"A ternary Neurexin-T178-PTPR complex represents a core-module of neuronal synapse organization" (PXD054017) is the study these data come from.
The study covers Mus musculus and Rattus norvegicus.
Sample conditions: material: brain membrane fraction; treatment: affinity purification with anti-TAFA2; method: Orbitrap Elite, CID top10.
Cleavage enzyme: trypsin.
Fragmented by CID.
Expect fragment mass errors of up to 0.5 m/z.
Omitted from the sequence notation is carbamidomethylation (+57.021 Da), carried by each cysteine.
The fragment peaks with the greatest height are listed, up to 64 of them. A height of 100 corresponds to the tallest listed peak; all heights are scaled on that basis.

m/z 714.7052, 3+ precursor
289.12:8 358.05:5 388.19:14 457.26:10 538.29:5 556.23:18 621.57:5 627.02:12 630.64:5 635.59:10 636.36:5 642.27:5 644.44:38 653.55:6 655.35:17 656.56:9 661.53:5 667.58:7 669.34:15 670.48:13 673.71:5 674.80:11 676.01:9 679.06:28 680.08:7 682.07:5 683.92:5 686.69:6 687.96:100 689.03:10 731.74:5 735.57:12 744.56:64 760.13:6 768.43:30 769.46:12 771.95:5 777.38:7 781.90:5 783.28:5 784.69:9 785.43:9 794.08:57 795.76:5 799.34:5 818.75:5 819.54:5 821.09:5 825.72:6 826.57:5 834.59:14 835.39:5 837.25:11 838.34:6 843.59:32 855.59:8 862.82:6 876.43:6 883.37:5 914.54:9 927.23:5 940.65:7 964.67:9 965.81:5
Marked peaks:
  289.12 y2 +NR
  388.19 y3 +V
  914.54 y8
  644.44 y12²⁺
  687.96 y13²⁺ +S
  744.56 y14²⁺ +L
  794.08 y15²⁺ +V
  843.59 y16²⁺ +V
  964.67 y18²⁺ +EI
  457.26 b4
  556.23 b5 +V
  655.35 b6 +V
  768.43 b7 +L
  855.59 b8 +S
  669.34 y6-H2O
  735.57 y14-H2O²⁺
  834.59 y16-H2O²⁺
  538.29 b5-H2O
  679.06 b13²⁺ or y13-H2O²⁺
  769.46 b7 isotope
Proposed peptides: {"VDEIVVLSGDNSKVTSE[Dehydrated]VNR": 0.35, "VDEIVVLSGDNSKVTS[Dehydrated]EVNR": 0.25, "VDEIVVLSGDNSKVT[Dehydrated]SEVNR": 0.25}
Same sequence; the site is what is uncertain.